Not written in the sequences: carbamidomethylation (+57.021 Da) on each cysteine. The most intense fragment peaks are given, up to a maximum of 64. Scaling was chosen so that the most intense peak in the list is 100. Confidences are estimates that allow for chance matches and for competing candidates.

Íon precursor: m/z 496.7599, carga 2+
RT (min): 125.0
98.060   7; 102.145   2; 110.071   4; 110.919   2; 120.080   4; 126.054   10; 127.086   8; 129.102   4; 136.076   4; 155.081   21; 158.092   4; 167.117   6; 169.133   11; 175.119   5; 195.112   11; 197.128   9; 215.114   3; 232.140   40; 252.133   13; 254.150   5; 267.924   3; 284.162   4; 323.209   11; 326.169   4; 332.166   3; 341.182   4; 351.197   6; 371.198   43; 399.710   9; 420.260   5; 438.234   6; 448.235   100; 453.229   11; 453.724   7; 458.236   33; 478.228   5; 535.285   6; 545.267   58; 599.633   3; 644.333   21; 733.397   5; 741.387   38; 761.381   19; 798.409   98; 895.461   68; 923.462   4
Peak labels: 127.086 (PG-CO internal), 155.081 (PG internal), 158.092 (y1-NH3), 167.117 (a2), 169.133 (PV-CO internal), 175.119 (y1), 195.112 (b2), 197.128 (PV internal), 215.114 (y2-NH3), 232.140 (y2), 252.133 (b3), 254.150 (GPV internal), 284.162 (PVS internal), 341.182 (GPVS internal), 371.198 (y7 2+), 399.710 (y8 2+), 438.234 (PGPVS internal), 448.235 (y9 2+), 458.236 (y4), 535.285 (b6), 545.267 (y5), 644.333 (y6), 741.387 (y7), 761.381 (b8), 798.409 (y8), 895.461 (y9)
First choice: PPGPVSPEGR, probability 99%
Modified residues: none
Cleavages seen: 8 of 9
Species: Homo sapiens
Order taken from the database: P7-E8

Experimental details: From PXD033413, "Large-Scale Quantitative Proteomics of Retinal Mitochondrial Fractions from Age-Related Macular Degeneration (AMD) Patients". Origin (species): Homo sapiens. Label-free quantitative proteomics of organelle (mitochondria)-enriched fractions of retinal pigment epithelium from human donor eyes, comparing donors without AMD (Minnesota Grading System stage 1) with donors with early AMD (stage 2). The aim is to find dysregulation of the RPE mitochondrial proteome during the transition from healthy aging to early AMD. Sample details: material: retinal pigment epithelium, organelle-enriched fraction; clinical group: no AMD (Minnesota Grading System stage 1). The protein sample was treated with trypsin for digestion. Acquired on Orbitrap Fusion Lumos.